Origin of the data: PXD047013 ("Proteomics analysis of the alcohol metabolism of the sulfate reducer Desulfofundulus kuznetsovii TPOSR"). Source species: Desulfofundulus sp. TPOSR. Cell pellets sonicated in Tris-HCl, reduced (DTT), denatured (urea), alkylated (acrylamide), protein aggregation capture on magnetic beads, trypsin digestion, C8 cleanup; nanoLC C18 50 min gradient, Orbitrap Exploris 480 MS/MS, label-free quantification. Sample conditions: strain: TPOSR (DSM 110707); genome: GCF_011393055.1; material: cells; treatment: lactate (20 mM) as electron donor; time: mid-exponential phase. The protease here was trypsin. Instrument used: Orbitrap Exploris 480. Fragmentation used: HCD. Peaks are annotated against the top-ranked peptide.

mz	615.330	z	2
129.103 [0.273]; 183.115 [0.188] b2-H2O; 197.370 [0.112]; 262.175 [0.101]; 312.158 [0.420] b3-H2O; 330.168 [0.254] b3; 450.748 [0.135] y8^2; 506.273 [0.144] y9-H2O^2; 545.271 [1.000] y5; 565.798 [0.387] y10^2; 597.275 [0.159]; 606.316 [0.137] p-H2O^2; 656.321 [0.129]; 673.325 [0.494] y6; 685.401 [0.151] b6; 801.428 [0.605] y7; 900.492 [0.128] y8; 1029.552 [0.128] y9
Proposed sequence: VTEVKQPSEGR, firm, 99%
Theoretical neutral mass: 1228.6412 Da; Matched intensity: 84%; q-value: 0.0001; Protein: Iron only hydrogenase large subunit, C-terminal domain (SAMN02745219_01256, A0A1M6EN10); Protein positions: 200-210; Neutral mass: 1228.645 Da; Order taken from the database: P7-R11